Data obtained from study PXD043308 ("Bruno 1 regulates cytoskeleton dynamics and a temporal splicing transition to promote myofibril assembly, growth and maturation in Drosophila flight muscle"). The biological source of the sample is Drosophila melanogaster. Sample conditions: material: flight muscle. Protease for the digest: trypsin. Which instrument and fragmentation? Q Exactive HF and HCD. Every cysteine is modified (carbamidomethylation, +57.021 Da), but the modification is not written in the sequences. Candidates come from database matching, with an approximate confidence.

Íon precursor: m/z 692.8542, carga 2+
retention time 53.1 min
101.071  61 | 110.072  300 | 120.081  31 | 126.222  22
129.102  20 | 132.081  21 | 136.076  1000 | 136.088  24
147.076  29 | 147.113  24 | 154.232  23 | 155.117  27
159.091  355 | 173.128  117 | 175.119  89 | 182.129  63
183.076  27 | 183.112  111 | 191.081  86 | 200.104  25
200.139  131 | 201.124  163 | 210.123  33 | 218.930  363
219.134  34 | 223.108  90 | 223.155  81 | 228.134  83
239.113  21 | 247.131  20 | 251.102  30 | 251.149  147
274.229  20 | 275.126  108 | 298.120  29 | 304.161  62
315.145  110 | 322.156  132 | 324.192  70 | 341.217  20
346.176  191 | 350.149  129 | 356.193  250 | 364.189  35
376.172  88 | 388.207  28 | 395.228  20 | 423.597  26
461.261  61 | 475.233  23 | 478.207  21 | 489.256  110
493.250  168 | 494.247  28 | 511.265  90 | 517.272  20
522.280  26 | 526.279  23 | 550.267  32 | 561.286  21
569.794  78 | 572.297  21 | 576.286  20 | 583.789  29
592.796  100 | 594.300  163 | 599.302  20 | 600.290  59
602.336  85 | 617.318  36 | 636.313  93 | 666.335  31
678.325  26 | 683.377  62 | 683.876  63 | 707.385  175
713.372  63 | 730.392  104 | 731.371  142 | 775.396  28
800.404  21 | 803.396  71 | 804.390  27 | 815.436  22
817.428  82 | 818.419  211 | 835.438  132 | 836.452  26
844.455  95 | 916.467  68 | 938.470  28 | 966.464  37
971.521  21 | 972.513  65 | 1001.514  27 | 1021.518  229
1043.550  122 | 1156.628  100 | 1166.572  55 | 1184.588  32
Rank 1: LSYWQLTHHLS
Confidence: high
Elemental formula: C65H93N17O17; Precursor mass error: +0.2 ppm; Intensity explained: 63%; Bonds covered: 9 of 10; From protein: Calcium-transporting ATPase sarcoplasmic/endoplasmic reticulum type (SERCA, P22700); Cleavage: one end was not made by the enzyme; Order not shown by the fragments: L10-S11
Explained peaks: [(219.134, "y2"), (356.193, "y3"), (493.250, "y4"), (594.300, "y5"), (707.385, "y6"), (835.438, "y7"), (1021.518, "y8"), (511.265, "y8²⁺"), (1184.588, "y9"), (592.796, "y9²⁺"), (636.313, "y10²⁺"), (201.124, "b2"), (364.189, "b3"), (550.267, "b4"), (678.325, "b5"), (1166.572, "b9"), (583.789, "b9²⁺"), (576.286, "y5-H2O"), (817.428, "y7-H2O"), (818.419, "y7-NH3"), (183.112, "b2-H2O"), (346.176, "b3-H2O"), (173.128, "a2"), (223.108, "internal SY-CO"), (223.155, "internal HL-CO"), (239.113, "internal TH"), (247.131, "internal HH-CO"), (251.102, "internal SY"), (251.149, "internal HL"), (275.126, "internal HH"), (315.145, "internal WQ"), (322.156, "internal YW-CO"), (350.149, "internal YW"), (376.172, "internal THH"), (388.207, "internal HHL"), (478.207, "internal YWQ"), (489.256, "internal LTHH"), (101.071, "immonium Q"), (110.072, "immonium H"), (136.076, "immonium Y"), (159.091, "immonium W")]